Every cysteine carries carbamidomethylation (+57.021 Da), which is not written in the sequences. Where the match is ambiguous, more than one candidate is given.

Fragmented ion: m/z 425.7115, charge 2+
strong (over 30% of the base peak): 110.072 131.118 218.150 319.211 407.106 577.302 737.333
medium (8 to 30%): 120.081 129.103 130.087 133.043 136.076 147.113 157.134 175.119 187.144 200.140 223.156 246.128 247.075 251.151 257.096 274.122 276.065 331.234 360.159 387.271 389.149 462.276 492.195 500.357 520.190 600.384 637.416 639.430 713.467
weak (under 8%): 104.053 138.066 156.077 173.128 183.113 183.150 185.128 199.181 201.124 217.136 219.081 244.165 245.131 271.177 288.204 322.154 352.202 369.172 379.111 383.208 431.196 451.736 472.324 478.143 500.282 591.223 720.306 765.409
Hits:
1. LCDMIAK (confidence 99%)
Calculated mass: 849.4088 Da
Precursor error: -0.5 ppm
Matched intensity: 49%
Backbone bonds with an ion: 6 of 6
Specificity: one end was not made by the enzyme
Residues the ladder does not order: none
Matched peaks:
737.333	y_6
407.106	internal CDM
577.302	y_5
218.150	y_2
147.113	y_1
129.103	y_1-H2O
462.276	y_4
130.087	y_1-NH3
331.234	y_3
520.190	b_4
389.149	b_3
360.159	internal DMI
274.122	b_2
492.195	a_4
133.043	Imm-C(cam)
246.128	a_2
200.140	y_2-H2O
720.306	y_6-NH3
369.172	y_6^2
431.196	internal DMIA
104.053	Imm-M
201.124	y_2-NH3

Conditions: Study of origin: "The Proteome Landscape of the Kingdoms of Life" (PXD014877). Protein cleavage by trypsin. Note that the data were acquired on Q Exactive with HCD fragmentation.